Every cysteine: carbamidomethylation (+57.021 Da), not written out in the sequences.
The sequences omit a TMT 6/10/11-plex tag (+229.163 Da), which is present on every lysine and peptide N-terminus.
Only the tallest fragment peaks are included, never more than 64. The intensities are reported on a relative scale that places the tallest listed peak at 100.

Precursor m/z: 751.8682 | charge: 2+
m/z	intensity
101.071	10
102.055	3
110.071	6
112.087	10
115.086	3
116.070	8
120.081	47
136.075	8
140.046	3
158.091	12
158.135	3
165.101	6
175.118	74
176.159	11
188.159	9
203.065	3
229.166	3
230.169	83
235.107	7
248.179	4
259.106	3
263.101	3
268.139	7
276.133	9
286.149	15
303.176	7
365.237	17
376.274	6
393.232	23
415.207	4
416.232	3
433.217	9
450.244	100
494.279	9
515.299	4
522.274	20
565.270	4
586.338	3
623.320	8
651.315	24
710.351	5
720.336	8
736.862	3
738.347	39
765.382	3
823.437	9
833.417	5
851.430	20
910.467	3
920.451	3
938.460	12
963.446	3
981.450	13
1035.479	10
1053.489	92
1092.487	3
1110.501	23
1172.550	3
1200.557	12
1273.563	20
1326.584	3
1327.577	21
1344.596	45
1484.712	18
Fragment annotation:
- 450.244: y3
- 1053.489: b7
- 230.169: intact tag
- 175.118: y1
- 120.081: imm F
- 738.347: b4
- 651.315: b3
- 1110.501: y9
- 393.232: b1
- 851.430: b5
- 522.274: b2
- 365.237: a1
- 286.149: y2-NH3
- 981.450: y8
- 158.091: y1-NH3
- 938.460: b6
- 1200.557: b8
- 112.087: imm R-NH3
- 1035.479: b7-H2O
- 101.071: imm Q
- 823.437: a5
- 276.133: int FQ
- 494.279: a2
- 433.217: y3-NH3
- 623.320: a3
- 136.075: imm Y
- 720.336: b4-H2O
- 235.107: int DF-CO
- 303.176: y2
- 833.417: b5-H2O
- 710.351: a4
- 565.270: y4
- 203.065: int SD
- 963.446: y8-H2O
- 920.451: b6-H2O
- 1092.487: y9-H2O
- 263.101: int DF
- 102.055: imm E
- 910.467: a6
- 765.382: y6
Peptide: YEESLSDFQR (very high, 99%)
Molecular formula: C63[13C]4H100N15[15N]O23; Theoretical neutral mass: 1501.7252 Da; Precursor error: -2.2 ppm; Intensity explained: 79%; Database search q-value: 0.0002; Protein match: AAA+ ATPase domain-containing protein (NEMVEDRAFT_v1g245829, A7SK91); Order taken from the database: none

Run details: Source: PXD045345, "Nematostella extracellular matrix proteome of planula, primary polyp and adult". The sample is from Nematostella vectensis. The study defines the extracellular matrix proteome (matrisome) of the sea anemone Nematostella vectensis and how it changes across life stages. Decellularized mesoglea from planula larvae (3 dpf), primary polyps (10 dpf) and adults was analysed in biological triplicates by TMT9plex quantitative proteomics with high pH fractionation. The digest was prepared with trypsin. Instrument = Q Exactive.